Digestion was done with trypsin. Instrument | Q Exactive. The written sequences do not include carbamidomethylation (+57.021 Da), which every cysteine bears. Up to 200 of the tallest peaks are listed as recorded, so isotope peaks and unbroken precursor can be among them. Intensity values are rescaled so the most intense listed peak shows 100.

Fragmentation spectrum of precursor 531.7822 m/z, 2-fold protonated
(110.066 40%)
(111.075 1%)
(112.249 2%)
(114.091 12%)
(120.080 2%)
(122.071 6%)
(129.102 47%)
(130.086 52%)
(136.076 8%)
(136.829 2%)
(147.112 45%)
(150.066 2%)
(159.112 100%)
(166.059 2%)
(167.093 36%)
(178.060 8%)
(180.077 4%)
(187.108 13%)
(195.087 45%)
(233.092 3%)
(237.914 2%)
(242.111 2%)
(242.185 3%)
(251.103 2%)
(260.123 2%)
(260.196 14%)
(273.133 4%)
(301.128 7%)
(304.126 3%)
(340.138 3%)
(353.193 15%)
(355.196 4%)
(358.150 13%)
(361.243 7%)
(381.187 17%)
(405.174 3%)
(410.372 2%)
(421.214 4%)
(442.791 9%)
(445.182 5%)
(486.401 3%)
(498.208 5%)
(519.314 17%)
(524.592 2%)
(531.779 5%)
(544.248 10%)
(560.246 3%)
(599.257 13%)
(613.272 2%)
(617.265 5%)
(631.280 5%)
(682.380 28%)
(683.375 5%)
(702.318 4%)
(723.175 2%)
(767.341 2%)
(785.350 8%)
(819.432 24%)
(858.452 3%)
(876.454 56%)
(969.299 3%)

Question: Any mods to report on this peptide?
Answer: None.

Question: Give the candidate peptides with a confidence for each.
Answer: SVGHYSATLK
Match confidence: almost certain, 99%
Close rivals: none

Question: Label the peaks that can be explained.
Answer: y1 at 147.112 | y2 at 260.196 | y3 at 361.243 | y5 at 519.314 | y6 at 682.380 | y7 at 819.432 | y8 at 876.454 | b2 at 187.108 | b4 at 381.187 | b5 at 544.248 | b6 at 631.280 | b7 at 702.318 | y1-18 at 129.102 | y1-17 at 130.086 | y2-18 at 242.185 | y8-18 at 858.452 | b6-18 at 613.272 | b8-18 at 785.350 | a2 at 159.112 | a4 at 353.193 | parent(2+) at 531.779 | internal-GH-28 at 167.093 | internal-GH at 195.087 | internal-YS-18 at 233.092 | internal-SAT-18 at 242.111 | internal-YS at 251.103 | internal-SAT at 260.123 | internal-HY-28 at 273.133 | internal-HY at 301.128 | internal-GHY at 358.150 | internal-GHYS at 445.182 | Y immonium at 136.076

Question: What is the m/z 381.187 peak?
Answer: The annotation at m/z 381.187 is b4, which stands for the first 4 residues (SVGH), charge 1+.

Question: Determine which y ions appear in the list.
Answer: y1, y2, y3, y5, y6, y7 and y8.